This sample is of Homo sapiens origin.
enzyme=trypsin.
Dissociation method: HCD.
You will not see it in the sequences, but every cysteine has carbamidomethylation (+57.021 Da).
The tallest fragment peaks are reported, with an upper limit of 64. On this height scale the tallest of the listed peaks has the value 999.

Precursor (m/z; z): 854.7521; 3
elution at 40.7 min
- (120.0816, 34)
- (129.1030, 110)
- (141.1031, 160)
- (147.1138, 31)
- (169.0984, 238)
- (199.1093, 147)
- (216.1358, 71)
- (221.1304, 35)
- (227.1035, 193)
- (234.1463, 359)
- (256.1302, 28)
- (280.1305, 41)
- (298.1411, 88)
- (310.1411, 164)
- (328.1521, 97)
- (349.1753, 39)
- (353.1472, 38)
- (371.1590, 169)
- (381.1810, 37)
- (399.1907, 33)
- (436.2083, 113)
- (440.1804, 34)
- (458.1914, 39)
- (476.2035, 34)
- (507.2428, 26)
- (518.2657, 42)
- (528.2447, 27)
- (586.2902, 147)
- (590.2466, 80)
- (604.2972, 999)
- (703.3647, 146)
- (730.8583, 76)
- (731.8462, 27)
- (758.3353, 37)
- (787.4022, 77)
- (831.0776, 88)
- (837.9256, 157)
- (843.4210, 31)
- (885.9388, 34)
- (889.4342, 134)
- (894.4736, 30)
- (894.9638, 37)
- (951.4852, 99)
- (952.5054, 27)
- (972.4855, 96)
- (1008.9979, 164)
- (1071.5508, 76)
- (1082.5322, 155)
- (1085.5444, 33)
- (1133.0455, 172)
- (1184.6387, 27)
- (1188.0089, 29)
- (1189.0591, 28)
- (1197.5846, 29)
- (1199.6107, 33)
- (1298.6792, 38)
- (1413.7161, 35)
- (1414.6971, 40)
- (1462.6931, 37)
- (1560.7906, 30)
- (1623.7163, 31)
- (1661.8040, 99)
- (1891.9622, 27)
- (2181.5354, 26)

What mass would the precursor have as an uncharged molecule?
2561.234 Da, obtained as 3 × (m/z − 1.00728).

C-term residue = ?
Lysine, symbol K.

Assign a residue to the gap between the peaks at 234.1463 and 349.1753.
Delta = 115.0290; match: aspartate (D) (residue mass 115.0269).

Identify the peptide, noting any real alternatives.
{"APETFDNITISREAQGEVPASDSK": "near certain, 99%"}

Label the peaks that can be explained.
* 120.0816 = immonium F
* 129.1030 = y1-H2O+
* 141.1031 = a2+
* 147.1138 = y1+
* 169.0984 = b2+
* 199.1093 = int(PE-CO)
* 216.1358 = y2-H2O+
* 227.1035 = int(PE)
* 234.1463 = y2+
* 256.1302 = int(PAS)
* 280.1305 = b3-H2O+
* 298.1411 = b3+
* 310.1411 = int(PET-H2O)
* 328.1521 = int(PET)
* 349.1753 = y3+
* 371.1590 = int(PASD)
* 381.1810 = b4-H2O+
* 399.1907 = b4+
* 436.2083 = y4+
* 458.1914 = int(PASDS)
* 507.2428 = y5+
* 528.2447 = b5-H2O+
* 586.2902 = y6-H2O+
* 590.2466 = int(PETFD)
* 604.2972 = y6+
* 703.3647 = y7+
* 730.8583 = y14++
* 787.4022 = y15++
* 831.0776 = y23+++
* 837.9256 = y16++
* 885.9388 = y17-NH3++
* 889.4342 = y9+
* 894.4736 = y17++
* 951.4852 = y18++
* 1008.9979 = y19++
* 1082.5322 = y20++
* 1133.0455 = y21++
* 1189.0591 = y22-NH3++
* 1197.5846 = y22++